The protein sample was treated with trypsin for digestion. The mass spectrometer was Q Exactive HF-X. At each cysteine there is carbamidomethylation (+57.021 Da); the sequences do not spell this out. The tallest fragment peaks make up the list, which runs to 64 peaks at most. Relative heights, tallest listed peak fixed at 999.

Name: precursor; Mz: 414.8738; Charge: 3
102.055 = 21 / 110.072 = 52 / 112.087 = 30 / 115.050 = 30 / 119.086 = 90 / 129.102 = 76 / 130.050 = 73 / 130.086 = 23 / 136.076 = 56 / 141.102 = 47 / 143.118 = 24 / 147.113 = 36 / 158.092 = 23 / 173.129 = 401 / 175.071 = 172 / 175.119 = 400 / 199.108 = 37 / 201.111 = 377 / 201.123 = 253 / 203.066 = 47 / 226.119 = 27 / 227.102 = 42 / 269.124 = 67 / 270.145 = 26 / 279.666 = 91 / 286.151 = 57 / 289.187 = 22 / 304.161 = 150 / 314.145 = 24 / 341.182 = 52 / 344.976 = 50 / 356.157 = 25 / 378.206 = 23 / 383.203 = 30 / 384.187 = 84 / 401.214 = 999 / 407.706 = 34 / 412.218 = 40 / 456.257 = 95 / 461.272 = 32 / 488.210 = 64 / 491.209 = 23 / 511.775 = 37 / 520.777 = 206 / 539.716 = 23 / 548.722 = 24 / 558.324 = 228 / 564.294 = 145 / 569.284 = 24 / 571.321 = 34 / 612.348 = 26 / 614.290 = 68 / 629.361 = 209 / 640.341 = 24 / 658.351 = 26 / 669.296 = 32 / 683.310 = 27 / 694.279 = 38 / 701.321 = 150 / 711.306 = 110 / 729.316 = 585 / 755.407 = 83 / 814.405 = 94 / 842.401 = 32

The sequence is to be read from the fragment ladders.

A neutral mass of 1241.600 Da follows from the precursor at m/z 414.8738 with charge 3+.

The y ladder begins at 19.018 (water plus a proton) and is read from the C-terminus:
y1 175.119: +156.101 = R
y2 304.161: +129.042 = E
y3 401.214: +97.053 = P
y5 571.321: +170.107 = a gap, perhaps A + V, or G + L/I
y6 658.351: +87.030 = S
y7 755.407: +97.056 = P
From the last y ion to the whole peptide (MH+): 487.20 = a stretch that the mass alone does not identify

b ions: N-terminus first, starting mass one proton (1.007):
b2 203.066: +202.059 = a gap, perhaps A + M, or D + S
b4 488.210: +285.144 = a gap, perhaps E + R, or V + W
b? 729.316: +241.106 = a stretch that the mass alone does not identify
b? 842.401: +113.085 = L/I
Delta mass, final b ion to full peptide (MH+ minus water): 382.20 = a stretch that the mass alone does not identify

Joining the ladders at b 729.316 and y 571.321: 57.02 = G

Together the steps give (202.059 Da)(285.144 Da)PSGLPER, with each open stretch written as its mass. L stands for leucine or isoleucine, which have the same mass.

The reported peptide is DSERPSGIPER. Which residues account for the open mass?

202.059: DS, 202.059 by calculation
285.144: ER, 285.144 by calculation
Total: 1241.600 Da calculated, 1241.600 Da from the precursor.

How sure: secure, 99%
Fragment annotation:
m/z 102.055: imm E
m/z 112.087: imm R-NH3
m/z 158.092: y1-NH3+
m/z 175.071: a2+
m/z 175.119: y1+
m/z 199.108: int(PE-CO)
m/z 201.111: y3++
m/z 203.066: b2+
m/z 227.102: int(PE)
m/z 286.151: y2-H2O+
m/z 304.161: y2+
m/z 356.157: b7-H2O++
m/z 378.206: y7++
m/z 383.203: y3-H2O+
m/z 384.187: y3-NH3+
m/z 401.214: y3+
m/z 456.257: y8++
m/z 488.210: b4+
m/z 511.775: y9-H2O++
m/z 520.777: y9++
m/z 564.294: y10++
m/z 571.321: y5+
m/z 640.341: y6-H2O+
m/z 658.351: y6+
m/z 701.321: a7+
m/z 711.306: b7-H2O+
m/z 729.316: b7+
m/z 755.407: y7+
m/z 814.405: a8+
m/z 842.401: b8+